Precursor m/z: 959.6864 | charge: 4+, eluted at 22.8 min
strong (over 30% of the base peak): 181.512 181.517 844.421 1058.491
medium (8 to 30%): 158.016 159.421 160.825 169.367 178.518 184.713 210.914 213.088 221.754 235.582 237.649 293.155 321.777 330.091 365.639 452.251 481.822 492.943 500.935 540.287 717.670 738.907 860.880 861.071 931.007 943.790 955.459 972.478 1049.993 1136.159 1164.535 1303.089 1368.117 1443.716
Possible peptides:
  KGVVDKLTGGGSQGGSGQEDEEPDFEEMQGYTAAYAK, 60%
  anything else, 40%
Observed mass: 3834.716 Da
Fragment matches: y4 = 452.251 | y8 = 844.421 | y15++ = 860.880 | y9-NH3 = 955.459 | y9 = 972.478 | b22++ = 1058.491 | b24++ = 1164.535

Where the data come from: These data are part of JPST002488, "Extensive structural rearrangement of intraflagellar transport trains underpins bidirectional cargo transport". Sample from Chlamydomonas reinhardtii. Sample details: strain: CC-4422 (dhc1b-3, mt+); genotype: dhc1b-3 temperature-sensitive dynein-2 heavy chain mutant; material: cilia; treatment: 34 °C for 10 hours, in situ DSSO cross-linking; medium: Tris-acetate-phosphate (TAP); extract: DSSO cross-linked peptides, size exclusion chromatography fraction; fraction: SEC B2. The digestion used trypsin. MS/MS acquired on Orbitrap Eclipse.